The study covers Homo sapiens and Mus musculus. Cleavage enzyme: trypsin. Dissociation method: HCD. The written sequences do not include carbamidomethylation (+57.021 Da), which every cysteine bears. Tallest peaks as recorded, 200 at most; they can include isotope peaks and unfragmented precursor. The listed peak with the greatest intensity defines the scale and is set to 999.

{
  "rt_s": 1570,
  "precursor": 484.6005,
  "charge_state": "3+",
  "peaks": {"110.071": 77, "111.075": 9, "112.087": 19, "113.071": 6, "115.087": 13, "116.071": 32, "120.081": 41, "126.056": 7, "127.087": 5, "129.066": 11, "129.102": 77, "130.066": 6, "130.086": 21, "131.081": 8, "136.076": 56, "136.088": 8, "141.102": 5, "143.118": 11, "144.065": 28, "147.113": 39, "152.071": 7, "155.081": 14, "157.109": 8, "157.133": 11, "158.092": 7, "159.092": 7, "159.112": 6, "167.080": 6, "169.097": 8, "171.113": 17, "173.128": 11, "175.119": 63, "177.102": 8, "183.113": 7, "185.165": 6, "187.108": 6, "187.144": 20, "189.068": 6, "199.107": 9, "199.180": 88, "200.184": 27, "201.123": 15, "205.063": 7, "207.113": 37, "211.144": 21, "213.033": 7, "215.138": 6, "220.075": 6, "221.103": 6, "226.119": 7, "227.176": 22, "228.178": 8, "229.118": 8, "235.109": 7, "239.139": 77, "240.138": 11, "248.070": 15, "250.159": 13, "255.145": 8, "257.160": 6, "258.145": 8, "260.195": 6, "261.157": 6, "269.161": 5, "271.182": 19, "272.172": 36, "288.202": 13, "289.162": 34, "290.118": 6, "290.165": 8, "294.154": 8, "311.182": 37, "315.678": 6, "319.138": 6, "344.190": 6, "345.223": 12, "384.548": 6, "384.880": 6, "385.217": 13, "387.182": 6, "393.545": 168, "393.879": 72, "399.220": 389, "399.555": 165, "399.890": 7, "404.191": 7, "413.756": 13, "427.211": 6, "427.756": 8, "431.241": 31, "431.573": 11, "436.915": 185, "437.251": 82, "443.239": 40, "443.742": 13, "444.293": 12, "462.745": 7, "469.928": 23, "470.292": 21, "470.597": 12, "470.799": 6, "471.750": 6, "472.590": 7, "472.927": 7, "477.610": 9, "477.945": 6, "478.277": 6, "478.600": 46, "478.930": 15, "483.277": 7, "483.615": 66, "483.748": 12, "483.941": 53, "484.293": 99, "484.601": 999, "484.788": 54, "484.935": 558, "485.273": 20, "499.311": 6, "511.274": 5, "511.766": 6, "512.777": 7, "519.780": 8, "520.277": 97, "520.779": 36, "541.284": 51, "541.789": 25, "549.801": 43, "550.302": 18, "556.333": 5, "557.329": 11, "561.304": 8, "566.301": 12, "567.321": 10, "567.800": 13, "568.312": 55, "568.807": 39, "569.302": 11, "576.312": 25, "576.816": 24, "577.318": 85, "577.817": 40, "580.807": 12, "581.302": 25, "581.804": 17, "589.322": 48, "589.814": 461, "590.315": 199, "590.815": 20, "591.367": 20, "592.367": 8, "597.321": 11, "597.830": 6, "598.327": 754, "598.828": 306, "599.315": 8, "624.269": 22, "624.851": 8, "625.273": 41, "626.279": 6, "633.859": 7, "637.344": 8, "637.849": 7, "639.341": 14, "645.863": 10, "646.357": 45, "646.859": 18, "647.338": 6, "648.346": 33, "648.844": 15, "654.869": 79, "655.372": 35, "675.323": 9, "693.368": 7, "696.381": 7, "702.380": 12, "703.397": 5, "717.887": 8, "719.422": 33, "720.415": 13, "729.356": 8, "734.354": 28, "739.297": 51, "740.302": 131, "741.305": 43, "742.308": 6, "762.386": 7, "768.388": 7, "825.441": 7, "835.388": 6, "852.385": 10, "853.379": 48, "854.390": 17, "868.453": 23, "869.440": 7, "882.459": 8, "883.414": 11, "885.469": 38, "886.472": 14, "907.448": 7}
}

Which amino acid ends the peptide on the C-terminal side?
It is arginine (R).

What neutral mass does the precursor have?
Subtract 1.00728 from the m/z and multiply the result by 3: 1450.780 Da.

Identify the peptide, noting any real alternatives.
(+42.01)-TLPGRPTGMARPR, confident, 99%

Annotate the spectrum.
112.087 [immonium R-NH3], 116.071 [a1+], 127.087 [internal PG-CO], 144.065 [b1+], 155.081 [internal PG], 157.109 [y1-H2O+], 158.092 [y1-NH3+], 171.113 [internal PT-CO], 175.119 [y1+], 189.068 [internal GM], 199.107 [internal PT], 211.144 [internal LP], 239.139 [b2-H2O+], 250.159 [y4++], 255.145 [y2-NH3+], 272.172 [y2+], 290.118 [internal TGM], 311.182 [internal PGR], 315.678 [y5++], 344.190 [y6++], 399.220 [y11+++], 399.555 [y11+++ isotope], 399.890 [y11+++ 2nd isotope], 436.915 [y12+++], 437.251 [y12+++ isotope], 443.239 [y8++], 443.742 [y8++ isotope], 478.600 [precursor-H2O+++], 478.930 [precursor-H2O+++ isotope], 484.601 [precursor+++], 484.935 [precursor+++ isotope], 485.273 [precursor+++ 2nd isotope], 499.311 [y4+], 512.777 [y9-NH3++], 541.284 [y10-NH3++], 541.789 [y10-NH3++ isotope], 549.801 [y10++], 550.302 [y10++ isotope], 566.301 [internal PGRPTG], 567.321 [b5+], 589.322 [y11-H2O++], 589.814 [y11-NH3++], 590.315 [y11-NH3++ isotope], 590.815 [y11-NH3++ 2nd isotope], 598.327 [y11++], 598.828 [y11++ isotope], 639.341 [b12++], 645.863 [y12-H2O++], 654.869 [y12++], 655.372 [y12++ isotope], 885.469 [y8+], 886.472 [y8+ isotope]